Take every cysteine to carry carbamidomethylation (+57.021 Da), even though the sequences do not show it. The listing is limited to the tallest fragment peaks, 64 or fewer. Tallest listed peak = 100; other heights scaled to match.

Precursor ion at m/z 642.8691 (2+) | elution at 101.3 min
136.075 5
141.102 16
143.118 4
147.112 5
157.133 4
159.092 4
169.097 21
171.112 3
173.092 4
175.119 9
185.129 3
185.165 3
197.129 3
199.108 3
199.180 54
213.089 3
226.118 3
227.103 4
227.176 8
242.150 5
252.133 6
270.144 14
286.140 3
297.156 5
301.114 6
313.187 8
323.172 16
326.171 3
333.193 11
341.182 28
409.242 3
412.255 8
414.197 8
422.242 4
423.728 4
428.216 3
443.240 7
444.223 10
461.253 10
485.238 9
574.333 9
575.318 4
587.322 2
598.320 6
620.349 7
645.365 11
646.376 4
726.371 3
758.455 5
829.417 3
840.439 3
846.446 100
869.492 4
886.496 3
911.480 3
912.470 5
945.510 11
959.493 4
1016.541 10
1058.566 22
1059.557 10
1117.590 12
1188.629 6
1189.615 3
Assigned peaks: y1+ at 147.112 | y2+ at 333.193 | y3+ at 461.253 | y4+ at 574.333 | y5+ at 645.365 | y6+ at 758.455 | y9+ at 1058.566 | b2+ at 227.176 | y3-H2O+ at 443.240 | y3-NH3+ at 444.223 | y7-NH3+ at 869.492 | a2+ at 199.180 | internal IGD at 286.140 | internal GDQ at 301.114 | internal QLA at 313.187 | internal IGDQ at 414.197 | internal DQLA at 428.216 | imm W at 159.092
Candidates, best first:
* LIGDQLAIQWK: 0.99
Formula: C60H97N15O16; Theoretical neutral mass: 1283.7238 Da; Bond coverage: 7 of 10; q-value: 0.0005; Precursor neutral mass: 1283.724 Da; Order taken from the database: G3-Q5

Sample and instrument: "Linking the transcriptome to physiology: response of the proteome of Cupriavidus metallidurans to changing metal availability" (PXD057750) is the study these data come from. This one is from Cupriavidus metallidurans CH34. Sample details: medium: Tris-buffered mineral salt medium with sodium gluconate. enzyme=trypsin. For these measurements the instrument was Orbitrap Exploris 480 and fragmentation was done by HCD.